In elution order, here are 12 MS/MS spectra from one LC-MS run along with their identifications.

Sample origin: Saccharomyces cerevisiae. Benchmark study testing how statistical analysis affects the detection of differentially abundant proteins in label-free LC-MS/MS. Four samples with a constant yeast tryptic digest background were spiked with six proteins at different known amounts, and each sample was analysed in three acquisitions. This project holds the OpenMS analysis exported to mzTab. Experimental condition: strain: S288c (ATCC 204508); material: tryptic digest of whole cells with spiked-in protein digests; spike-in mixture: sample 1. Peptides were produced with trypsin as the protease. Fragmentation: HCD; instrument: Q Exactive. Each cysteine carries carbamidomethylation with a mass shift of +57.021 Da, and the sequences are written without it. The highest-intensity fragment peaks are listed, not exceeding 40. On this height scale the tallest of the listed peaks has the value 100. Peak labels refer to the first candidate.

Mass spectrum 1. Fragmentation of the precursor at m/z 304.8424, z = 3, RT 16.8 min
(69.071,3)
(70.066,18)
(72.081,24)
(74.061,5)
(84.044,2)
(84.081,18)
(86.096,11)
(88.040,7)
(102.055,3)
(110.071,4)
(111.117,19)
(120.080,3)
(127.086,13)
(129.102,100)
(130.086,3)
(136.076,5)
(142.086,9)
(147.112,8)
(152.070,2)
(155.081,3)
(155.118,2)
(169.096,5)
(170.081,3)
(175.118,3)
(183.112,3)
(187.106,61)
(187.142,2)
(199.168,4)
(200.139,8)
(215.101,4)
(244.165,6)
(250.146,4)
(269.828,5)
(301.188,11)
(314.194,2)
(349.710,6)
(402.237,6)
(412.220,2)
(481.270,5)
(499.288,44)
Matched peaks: 129.10 = y1-H2O, 187.11 = a2, 499.29 = y5, 72.08 = immonium V, 70.07 = immonium P, 84.08 = immonium K-NH3, 127.09 = internal GP-CO, 301.19 = y3, 147.11 = y1, 200.14 = internal AK, 88.04 = a1, 244.17 = y2, 349.71 = y7^2, 402.24 = y4, 481.27 = y5-H2O, 74.06 = y1^2, 250.15 = y5^2, 215.10 = b2, 130.09 = y1-NH3, 155.08 = internal GP, 314.19 = y6^2
Assignment: DVAKPTGPK
Confidence in the match: secure
Molecular formula: C40H69N11O13; Theoretical neutral mass: 911.5076 Da; Protein match: Fatty acid synthase subunit alpha (FAS2, P19097); Organism: Saccharomyces cerevisiae

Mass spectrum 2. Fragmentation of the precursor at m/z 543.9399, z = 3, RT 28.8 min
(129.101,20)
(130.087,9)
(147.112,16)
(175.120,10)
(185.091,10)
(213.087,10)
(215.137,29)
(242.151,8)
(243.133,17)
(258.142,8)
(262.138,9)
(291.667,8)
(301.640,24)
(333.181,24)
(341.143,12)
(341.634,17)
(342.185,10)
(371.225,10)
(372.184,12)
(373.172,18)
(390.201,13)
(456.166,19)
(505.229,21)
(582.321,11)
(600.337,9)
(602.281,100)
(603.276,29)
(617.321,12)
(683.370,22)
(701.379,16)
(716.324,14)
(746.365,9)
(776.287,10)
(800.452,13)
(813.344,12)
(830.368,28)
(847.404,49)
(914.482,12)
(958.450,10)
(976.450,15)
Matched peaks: 602.28 = y5, 215.14 = internal EL-CO, 830.37 = y7, 301.64 = y5^2, 683.37 = b6-H2O, 505.23 = y4, 129.10 = y1-H2O, 373.17 = y3-NH3, 243.13 = internal EL, 701.38 = b6, 147.11 = y1, 716.32 = y6, 800.45 = b7, 390.20 = y3, 813.34 = y7-NH3, 914.48 = b8, 341.14 = internal PDQ, 372.18 = y3-H2O, 582.32 = b5-H2O, 213.09 = internal PD, 342.19 = b6-H2O^2, 185.09 = internal PD-CO, 371.23 = b3, 262.14 = y2, 130.09 = y1-NH3, 600.34 = b5, 258.14 = b2, 291.67 = b5-H2O^2, 242.15 = internal LQ
Assignment: KELQTTVNNPDQDK
Confidence in the match: secure
Molecular formula: C67H112N20O27; Theoretical neutral mass: 1628.8006 Da; Protein match: Coatomer subunit beta (SEC26, P41810); Organism: Saccharomyces cerevisiae

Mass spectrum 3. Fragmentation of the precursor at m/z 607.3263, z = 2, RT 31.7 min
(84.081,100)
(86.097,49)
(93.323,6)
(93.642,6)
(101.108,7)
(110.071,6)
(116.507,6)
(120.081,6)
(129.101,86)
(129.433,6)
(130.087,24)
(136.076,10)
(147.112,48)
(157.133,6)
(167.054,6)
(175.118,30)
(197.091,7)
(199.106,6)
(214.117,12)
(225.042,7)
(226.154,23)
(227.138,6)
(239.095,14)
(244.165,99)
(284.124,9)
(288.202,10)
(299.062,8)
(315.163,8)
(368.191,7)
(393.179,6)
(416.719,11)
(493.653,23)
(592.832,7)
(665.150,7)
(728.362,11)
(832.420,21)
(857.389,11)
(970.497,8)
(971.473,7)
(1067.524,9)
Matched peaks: 84.08 = immonium K-NH3, 244.17 = y2, 129.10 = y1-H2O, 86.10 = immonium L/I, 147.11 = y1, 130.09 = y1-NH3, 226.15 = y2-H2O, 857.39 = b8, 728.36 = b7, 1067.52 = b10, 970.50 = b9, 101.11 = a1, 227.14 = y2-NH3
Assignment: KAIENGDEIPK
Confidence in the match: probable
Molecular formula: C52H88N14O19; Theoretical neutral mass: 1212.6350 Da; Protein match: 5'-3' exoribonuclease 1 (XRN1, P22147); Organism: Saccharomyces cerevisiae

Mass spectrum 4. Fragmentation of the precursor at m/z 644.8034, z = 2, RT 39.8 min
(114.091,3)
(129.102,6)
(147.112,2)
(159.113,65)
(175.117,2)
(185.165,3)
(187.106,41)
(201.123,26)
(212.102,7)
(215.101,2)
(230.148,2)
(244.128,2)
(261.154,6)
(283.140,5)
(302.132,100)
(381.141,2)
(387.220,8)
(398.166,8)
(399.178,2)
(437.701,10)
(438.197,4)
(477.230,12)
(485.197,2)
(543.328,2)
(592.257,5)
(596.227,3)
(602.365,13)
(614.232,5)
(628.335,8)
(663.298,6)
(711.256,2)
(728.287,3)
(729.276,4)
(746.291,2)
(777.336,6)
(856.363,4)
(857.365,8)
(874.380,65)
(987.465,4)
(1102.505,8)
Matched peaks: 302.13 = b3, 159.11 = a2, 874.38 = y8, 187.11 = b2, 477.23 = y4, 437.70 = y8^2, 1102.51 = y10, 398.17 = internal PNAD, 857.37 = y8-NH3, 212.10 = internal PN, 663.30 = y6, 777.34 = y7, 261.15 = y2, 129.10 = y1-H2O, 592.26 = y5, 283.14 = internal PNA, 987.47 = y9, 856.36 = y8-H2O, 147.11 = y1, 485.20 = internal PNADS, 244.13 = y2-NH3, 215.10 = internal VD
Assignment: SVDIPNADSENK
Confidence in the match: secure
Molecular formula: C52H85N15O23; Theoretical neutral mass: 1287.5943 Da; Protein match: Protein SCP160 (SCP160, P06105); Organism: Saccharomyces cerevisiae

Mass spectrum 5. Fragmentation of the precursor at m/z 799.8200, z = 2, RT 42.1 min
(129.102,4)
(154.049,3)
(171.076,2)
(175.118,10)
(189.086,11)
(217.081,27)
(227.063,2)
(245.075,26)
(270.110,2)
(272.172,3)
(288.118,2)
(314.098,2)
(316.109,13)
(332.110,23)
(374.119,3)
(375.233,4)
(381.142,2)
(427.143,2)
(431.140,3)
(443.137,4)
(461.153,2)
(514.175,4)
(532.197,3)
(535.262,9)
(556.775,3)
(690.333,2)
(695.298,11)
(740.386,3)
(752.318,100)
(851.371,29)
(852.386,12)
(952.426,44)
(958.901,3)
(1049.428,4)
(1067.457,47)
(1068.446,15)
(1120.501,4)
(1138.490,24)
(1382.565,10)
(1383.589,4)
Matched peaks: 752.32 = y6, 1067.46 = y9, 952.43 = y8, 851.37 = y7, 217.08 = b2, 245.08 = internal ED, 1138.49 = y10, 332.11 = b3, 189.09 = a2, 695.30 = y5, 1382.57 = y12, 175.12 = y1, 535.26 = y4, 443.14 = b4-H2O, 514.18 = b5-H2O, 375.23 = y3, 1120.50 = y10-H2O, 431.14 = internal DEAD, 374.12 = internal EDE, 532.20 = b5, 314.10 = b3-H2O, 461.15 = b4, 227.06 = internal ED-H2O, 288.12 = internal ADT, 270.11 = internal ADT-H2O
Assignment: SEDEADTVGCCSLR
Confidence in the match: secure
Molecular formula: C60H99N19O28S2; Theoretical neutral mass: 1597.6348 Da; Protein match: DNA topoisomerase 1 (TOP1, P04786); Organism: Saccharomyces cerevisiae

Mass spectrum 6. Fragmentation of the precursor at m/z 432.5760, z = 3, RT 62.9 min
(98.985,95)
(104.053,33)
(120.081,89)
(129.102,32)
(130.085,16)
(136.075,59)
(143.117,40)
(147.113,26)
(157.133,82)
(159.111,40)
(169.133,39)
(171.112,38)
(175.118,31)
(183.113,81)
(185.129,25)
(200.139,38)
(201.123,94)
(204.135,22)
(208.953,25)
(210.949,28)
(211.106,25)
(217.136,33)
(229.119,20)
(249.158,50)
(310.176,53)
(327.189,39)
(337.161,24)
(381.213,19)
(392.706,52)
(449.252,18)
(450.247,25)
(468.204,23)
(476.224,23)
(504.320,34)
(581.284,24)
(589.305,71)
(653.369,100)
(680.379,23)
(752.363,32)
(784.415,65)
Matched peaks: 653.37 = y7, 201.12 = a2, 784.42 = y8, 310.18 = b3-H2O, 392.71 = y8^2, 159.11 = y3^2, 327.19 = y7^2, 104.05 = immonium M, 129.10 = y1-H2O, 147.11 = y1, 211.11 = b2-H2O, 337.16 = internal GAHA, 204.14 = y2, 229.12 = b2, 381.21 = b4-H2O, 449.25 = y9^2, 130.09 = y1-NH3
Assignment: EVVALMGAHALGK
Confidence in the match: secure
Molecular formula: C57H98N16O16S; Theoretical neutral mass: 1294.7067 Da; Protein match: Cytochrome c peroxidase, mitochondrial (CCP1, P00431); Organism: Saccharomyces cerevisiae

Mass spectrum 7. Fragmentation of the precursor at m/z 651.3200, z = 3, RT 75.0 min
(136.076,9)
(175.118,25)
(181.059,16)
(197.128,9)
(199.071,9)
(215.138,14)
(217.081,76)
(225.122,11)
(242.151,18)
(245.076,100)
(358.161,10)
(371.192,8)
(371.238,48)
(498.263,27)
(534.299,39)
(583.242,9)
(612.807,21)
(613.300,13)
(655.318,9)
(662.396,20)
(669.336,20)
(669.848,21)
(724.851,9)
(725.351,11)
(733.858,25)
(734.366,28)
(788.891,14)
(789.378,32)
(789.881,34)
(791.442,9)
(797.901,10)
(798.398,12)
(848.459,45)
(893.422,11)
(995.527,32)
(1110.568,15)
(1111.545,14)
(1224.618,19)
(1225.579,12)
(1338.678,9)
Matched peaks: 245.08 = b2, 217.08 = a2, 371.24 = y3, 848.46 = y7, 534.30 = y4, 789.88 = y13-NH3^2 iso1, 789.38 = y13-NH3^2, 995.53 = y8, 734.37 = y12^2 iso1, 498.26 = y8^2, 175.12 = y1, 733.86 = y12^2, 612.81 = y10^2, 669.34 = y11^2, 662.40 = y5, 1224.62 = y10, 242.15 = internal LQ, 1110.57 = y9, 788.89 = y13-H2O^2, 798.40 = y13^2 iso1, 725.35 = y12-NH3^2, 797.90 = y13^2, 358.16 = b3, 197.13 = internal PV, 724.85 = y12-H2O^2, 791.44 = y6, 136.08 = immonium Y, 371.19 = internal ELQ
Assignment: DELQELNDFGEKYPVR
Confidence in the match: probable
Molecular formula: C86H130N22O30; Theoretical neutral mass: 1950.9323 Da; Protein match: D-arabinose dehydrogenase [NAD(P)+] heavy chain (ARA1, P38115); Organism: Saccharomyces cerevisiae

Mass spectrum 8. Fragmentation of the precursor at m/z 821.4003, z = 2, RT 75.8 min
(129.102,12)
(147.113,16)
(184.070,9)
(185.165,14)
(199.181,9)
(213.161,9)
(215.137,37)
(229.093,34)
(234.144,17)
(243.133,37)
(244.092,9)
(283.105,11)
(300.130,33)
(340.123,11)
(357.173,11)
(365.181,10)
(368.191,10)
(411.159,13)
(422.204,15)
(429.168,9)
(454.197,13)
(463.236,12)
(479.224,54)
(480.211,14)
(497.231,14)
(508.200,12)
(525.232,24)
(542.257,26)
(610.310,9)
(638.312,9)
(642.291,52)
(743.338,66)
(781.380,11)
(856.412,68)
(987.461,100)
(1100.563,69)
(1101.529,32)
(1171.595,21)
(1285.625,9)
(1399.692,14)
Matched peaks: 987.46 = y9, 1100.56 = y10, 856.41 = y8, 743.34 = y7, 479.22 = y5, 642.29 = y6, 243.13 = b2, 215.14 = a2, 229.09 = internal NN, 300.13 = internal NNA, 542.26 = b5, 525.23 = b5-NH3, 1171.60 = y11, 234.14 = y2, 147.11 = y1, 422.20 = y4, 1399.69 = y13, 454.20 = b4-NH3, 129.10 = y1-H2O, 357.17 = b3, 365.18 = y3, 244.09 = internal EN, 638.31 = b6-NH3, 1285.63 = y12
Assignment: LENNALMLTYGGMSK
Confidence in the match: secure
Molecular formula: C70H116N18O23S2; Theoretical neutral mass: 1640.7902 Da; Protein match: Enoyl-[acyl-carrier-protein] reductase, mitochondrial (ETR1, P38071); Organism: Saccharomyces cerevisiae

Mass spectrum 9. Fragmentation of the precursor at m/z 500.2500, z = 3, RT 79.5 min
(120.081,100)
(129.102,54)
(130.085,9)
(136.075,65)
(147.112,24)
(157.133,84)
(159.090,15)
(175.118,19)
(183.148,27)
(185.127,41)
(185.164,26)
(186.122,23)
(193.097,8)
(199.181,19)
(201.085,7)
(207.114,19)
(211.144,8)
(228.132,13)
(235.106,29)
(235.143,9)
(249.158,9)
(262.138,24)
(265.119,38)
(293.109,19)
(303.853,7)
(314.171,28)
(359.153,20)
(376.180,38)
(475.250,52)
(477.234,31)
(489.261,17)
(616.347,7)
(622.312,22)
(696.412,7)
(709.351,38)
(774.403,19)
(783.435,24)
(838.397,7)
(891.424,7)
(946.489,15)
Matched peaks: 120.08 = immonium F, 157.13 = a2, 136.08 = immonium Y, 129.10 = y1-H2O, 475.25 = y4, 185.13 = b2, 376.18 = y3, 709.35 = y6, 477.23 = b4, 235.11 = internal SF, 314.17 = b3, 262.14 = y2, 147.11 = y1, 622.31 = y5, 359.15 = y3-NH3, 207.11 = internal SF-CO, 130.09 = y1-NH3, 838.40 = y7, 201.09 = internal AE, 891.42 = y8-H2O
Assignment: AIEYIAESFVNDK
Confidence in the match: secure
Molecular formula: C68H103N15O23; Theoretical neutral mass: 1497.7351 Da; Protein match: Deoxyhypusine hydroxylase (LIA1, P47120); Organism: Saccharomyces cerevisiae

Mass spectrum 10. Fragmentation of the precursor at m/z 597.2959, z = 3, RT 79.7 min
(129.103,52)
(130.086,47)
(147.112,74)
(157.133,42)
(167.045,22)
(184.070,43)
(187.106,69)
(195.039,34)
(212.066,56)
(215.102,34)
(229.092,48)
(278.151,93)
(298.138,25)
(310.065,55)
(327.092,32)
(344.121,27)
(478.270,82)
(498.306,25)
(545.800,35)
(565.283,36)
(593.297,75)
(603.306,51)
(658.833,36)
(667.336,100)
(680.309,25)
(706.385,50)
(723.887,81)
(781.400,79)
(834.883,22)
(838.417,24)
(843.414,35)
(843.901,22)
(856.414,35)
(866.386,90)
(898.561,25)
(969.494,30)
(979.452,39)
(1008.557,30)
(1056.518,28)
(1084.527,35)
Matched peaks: 667.34 = y11^2, 278.15 = y2, 478.27 = y4, 723.89 = y12^2, 781.40 = y13^2, 593.30 = y5, 147.11 = y1, 212.07 = b2-NH3, 129.10 = y1-H2O, 603.31 = y10^2, 706.39 = y6, 229.09 = b2, 130.09 = y1-NH3, 658.83 = y11-NH3^2, 545.80 = y9^2, 327.09 = b3-NH3, 344.12 = b3, 498.31 = internal RDLI, 838.42 = y14^2
Assignment: NNDIQDRDLIDSLMK
Confidence in the match: secure
Molecular formula: C73H124N22O28S; Theoretical neutral mass: 1788.8676 Da; Protein match: Lanosterol 14-alpha demethylase CYP51 (ERG11, P10614); Organism: Saccharomyces cerevisiae

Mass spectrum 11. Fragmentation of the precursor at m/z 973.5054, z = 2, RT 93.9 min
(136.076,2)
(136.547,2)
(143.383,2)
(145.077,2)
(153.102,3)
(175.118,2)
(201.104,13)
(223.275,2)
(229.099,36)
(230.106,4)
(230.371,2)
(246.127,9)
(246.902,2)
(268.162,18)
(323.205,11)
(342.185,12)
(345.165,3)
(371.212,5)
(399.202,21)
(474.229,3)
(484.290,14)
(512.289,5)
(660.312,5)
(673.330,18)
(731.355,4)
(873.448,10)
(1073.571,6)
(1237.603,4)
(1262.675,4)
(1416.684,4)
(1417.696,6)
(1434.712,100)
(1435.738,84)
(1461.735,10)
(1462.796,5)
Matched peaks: 1434.71 = y13, 229.10 = internal PM, 399.20 = b4, 673.33 = y6, 268.16 = b3, 484.29 = a5, 201.10 = internal PM-CO, 873.45 = b8, 1417.70 = y13-NH3, 1073.57 = b10, 512.29 = b5, 1416.68 = y13-H2O, 153.10 = b2-H2O, 136.08 = immonium Y, 175.12 = y1
Assignment: GLPMIPTYVTSLPNGTER
Confidence in the match: probable
Molecular formula: C86H140N22O27S; Theoretical neutral mass: 1944.9979 Da; Protein match: Putative glucokinase-2 (EMI2, Q04409); Organism: Saccharomyces cerevisiae

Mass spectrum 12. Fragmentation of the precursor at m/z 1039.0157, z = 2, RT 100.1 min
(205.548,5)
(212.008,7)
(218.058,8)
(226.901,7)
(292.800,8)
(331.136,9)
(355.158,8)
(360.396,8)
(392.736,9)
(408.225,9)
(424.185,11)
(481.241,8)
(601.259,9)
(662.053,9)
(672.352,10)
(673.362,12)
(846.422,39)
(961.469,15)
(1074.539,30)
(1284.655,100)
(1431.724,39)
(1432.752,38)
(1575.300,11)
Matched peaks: 1284.66 = y12, 846.42 = y8, 1431.72 = y13, 1074.54 = y10, 961.47 = y9, 481.24 = y9^2, 218.06 = internal GC, 355.16 = b4-H2O
Assignment: ESVGCIFPILDGASQNEIK
Confidence in the match: probable
Molecular formula: C90H145N23O31S; Theoretical neutral mass: 2076.0198 Da; Protein match: Uncharacterized protein YBR053C (YBR053C, P38235); Organism: Saccharomyces cerevisiae